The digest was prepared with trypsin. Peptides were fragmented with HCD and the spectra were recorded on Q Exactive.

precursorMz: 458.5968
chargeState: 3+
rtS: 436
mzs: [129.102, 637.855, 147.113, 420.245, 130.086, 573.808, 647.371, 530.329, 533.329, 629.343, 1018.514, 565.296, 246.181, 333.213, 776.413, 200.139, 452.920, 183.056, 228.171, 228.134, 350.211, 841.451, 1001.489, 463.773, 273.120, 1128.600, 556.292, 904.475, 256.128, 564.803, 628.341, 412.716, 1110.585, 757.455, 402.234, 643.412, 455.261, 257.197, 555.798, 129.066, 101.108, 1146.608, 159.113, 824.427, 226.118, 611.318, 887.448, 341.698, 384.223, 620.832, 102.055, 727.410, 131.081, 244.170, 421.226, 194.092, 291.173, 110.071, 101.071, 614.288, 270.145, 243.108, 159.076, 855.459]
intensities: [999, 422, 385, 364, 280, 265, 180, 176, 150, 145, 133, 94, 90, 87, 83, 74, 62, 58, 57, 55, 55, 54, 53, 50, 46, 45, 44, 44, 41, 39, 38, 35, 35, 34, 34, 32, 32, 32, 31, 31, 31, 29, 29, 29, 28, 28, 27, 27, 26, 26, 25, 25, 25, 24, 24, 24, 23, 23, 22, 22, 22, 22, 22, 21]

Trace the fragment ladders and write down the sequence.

The precursor appears at m/z 458.5968 with charge 3+; its neutral mass is 1372.769 Da.

y ladder, starting at 19.018 for water plus a proton, read from the C-terminus:
y1 147.113: +128.095 = K
y2 246.181: +99.068 = V
y3 333.213: +87.032 = S
y4 420.245: +87.032 = S
y5 533.329: +113.084 = L/I
y6 647.371: +114.042 = N
y7 776.413: +129.042 = E
y8 904.475: +128.062 = Q
y9 1018.514: +114.039 = N
y10 1146.608: +128.094 = K
MH+ exceeds the last y ion by 227.17, corresponding to a gap that may be K + V (this step gives no order)

From the N-terminus, the b series, with one proton (1.007) as its origin:
b2 228.171: +227.164 = a gap that may be K + V (this step gives no order)
b? 727.410: +499.239 = a gap that this step does not resolve
b? 841.451: +114.041 = N
b? 1128.600: +287.149 = a gap that may be M + R (this step gives no order)
MH+ less water exceeds the last b ion by 227.17, corresponding to a gap that may be K + V (this step gives no order)

These steps get as far as <227.164>KNQENLSSVK, leaving the gaps open. Read L as L or I.

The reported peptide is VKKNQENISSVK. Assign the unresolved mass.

VK accounts for the 227.164 gap (calc. 227.163).
The peptide's calculated mass is 1372.767 Da.

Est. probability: 0.99
What each peak is: 101.071 = imm Q; 101.108 = imm K; 102.055 = imm E; 129.102 = y1-H2O; 130.086 = y1-NH3; 147.113 = y1; 200.139 = internal NI-CO; 228.134 = internal NI; 228.171 = b2; 243.108 = internal NQ; 246.181 = y2; 257.197 = internal KK; 291.173 = b5-NH3^2+; 333.213 = y3; 402.234 = y4-H2O; 412.716 = b7-NH3^2+; 420.245 = y4; 421.226 = b7^2+; 452.920 = p-NH3^3+; 533.329 = y5; 555.798 = b10-H2O^2+; 556.292 = b10-NH3^2+; 564.803 = b10^2+; 565.296 = y10-NH3^2+; 573.808 = y10^2+; 629.343 = y11-NH3^2+; 637.855 = y11^2+; 647.371 = y6; 727.410 = b6; 776.413 = y7; 824.427 = b7-NH3; 841.451 = b7; 887.448 = y8-NH3; 904.475 = y8; 1001.489 = y9-NH3; 1018.514 = y9; 1110.585 = b10-H2O; 1128.600 = b10; 1146.608 = y10